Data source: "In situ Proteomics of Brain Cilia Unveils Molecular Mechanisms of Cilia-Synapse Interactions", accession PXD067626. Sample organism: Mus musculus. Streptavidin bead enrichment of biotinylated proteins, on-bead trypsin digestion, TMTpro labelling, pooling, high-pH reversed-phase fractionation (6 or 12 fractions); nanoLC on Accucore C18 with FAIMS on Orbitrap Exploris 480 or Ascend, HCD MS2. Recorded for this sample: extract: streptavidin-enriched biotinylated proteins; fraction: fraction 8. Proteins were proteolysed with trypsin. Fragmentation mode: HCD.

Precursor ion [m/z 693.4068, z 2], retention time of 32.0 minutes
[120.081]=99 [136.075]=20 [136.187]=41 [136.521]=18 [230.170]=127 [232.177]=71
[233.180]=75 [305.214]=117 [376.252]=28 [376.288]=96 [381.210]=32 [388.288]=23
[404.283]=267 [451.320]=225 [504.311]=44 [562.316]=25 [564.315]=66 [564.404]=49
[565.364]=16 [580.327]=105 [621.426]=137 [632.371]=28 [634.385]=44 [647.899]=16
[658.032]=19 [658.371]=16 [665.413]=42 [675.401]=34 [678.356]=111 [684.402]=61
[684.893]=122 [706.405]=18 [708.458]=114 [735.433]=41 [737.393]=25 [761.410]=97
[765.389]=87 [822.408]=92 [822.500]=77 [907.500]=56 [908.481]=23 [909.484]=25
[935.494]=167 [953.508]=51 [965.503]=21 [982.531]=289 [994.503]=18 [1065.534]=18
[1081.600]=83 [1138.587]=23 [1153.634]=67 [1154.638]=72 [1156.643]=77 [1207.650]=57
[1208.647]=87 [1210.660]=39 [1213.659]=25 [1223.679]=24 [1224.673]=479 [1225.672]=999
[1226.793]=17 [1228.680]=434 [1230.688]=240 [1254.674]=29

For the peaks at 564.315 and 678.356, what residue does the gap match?
The gap is 114.041, which matches asparagine (N), residue mass 114.043.

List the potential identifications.
(+304.21)-VC(+57.02)NSGLK(+304.21)
ID confidence: 99%

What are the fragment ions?
- 451.320: y1+
- 564.404: y2+
- 621.426: y3+
- 708.458: y4+
- 822.500: y5+
- 982.531: y6+
- 404.283: b1+
- 564.315: b2+
- 678.356: b3+
- 765.389: b4+
- 822.408: b5+
- 935.494: b6+
- 965.503: y6-NH3+
- 376.288: a1+
- 737.393: a4+
- 907.500: a6+
- 684.402: prec-H2O++
- 684.893: prec-NH3++
- 305.214: intact tag